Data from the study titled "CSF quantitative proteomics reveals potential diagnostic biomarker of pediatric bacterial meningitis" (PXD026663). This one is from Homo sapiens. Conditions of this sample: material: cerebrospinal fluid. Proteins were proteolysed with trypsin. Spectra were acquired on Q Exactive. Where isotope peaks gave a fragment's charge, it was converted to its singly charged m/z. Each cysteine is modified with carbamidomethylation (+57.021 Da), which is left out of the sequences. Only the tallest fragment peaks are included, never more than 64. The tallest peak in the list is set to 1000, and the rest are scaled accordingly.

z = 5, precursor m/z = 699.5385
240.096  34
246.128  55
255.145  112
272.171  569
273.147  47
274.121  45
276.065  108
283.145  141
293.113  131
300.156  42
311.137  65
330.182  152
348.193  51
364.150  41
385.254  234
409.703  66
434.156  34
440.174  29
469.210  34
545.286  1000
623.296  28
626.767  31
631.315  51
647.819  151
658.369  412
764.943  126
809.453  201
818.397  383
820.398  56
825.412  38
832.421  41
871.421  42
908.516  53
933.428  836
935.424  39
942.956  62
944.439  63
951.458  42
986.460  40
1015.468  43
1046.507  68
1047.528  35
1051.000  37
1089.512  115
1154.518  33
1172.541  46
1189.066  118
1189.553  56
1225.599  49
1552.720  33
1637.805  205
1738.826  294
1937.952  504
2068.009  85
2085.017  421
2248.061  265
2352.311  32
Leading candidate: LSFYADKPETTKEQLGEFYEALDCLCIPR 90%
Theoretical neutral mass: 3492.6581 Da
Explained intensity: 74%
Peptide ends: one end was not made by the enzyme
Fragment ions: 272.171 [y(2)+], 385.254 [y(3)+], 545.286 [y(4)+], 273.147 [y(4)++], 658.369 [y(5)+], 818.397 [y(6)+], 409.703 [y(6)++], 933.428 [y(7)+], 1046.507 [y(8)+], 348.193 [b(3)+], 825.412 [b(7)+], 1937.952 [b(17)+], 2085.017 [b(18)+], 2248.061 [b(19)+], 1189.066 [b(20)++], 255.145 [y(2)-NH3+], 330.182 [b(3)-H2O+], 2068.009 [b(18)-NH3+], 246.128 [CL-CO internal], 274.121 [CL internal], 276.065 [DC internal], 283.145 [FY-CO internal], 293.113 [YE internal], 300.156 [LGE internal], 311.137 [FY internal], 364.150 [YEA internal], 469.210 [SFYA internal]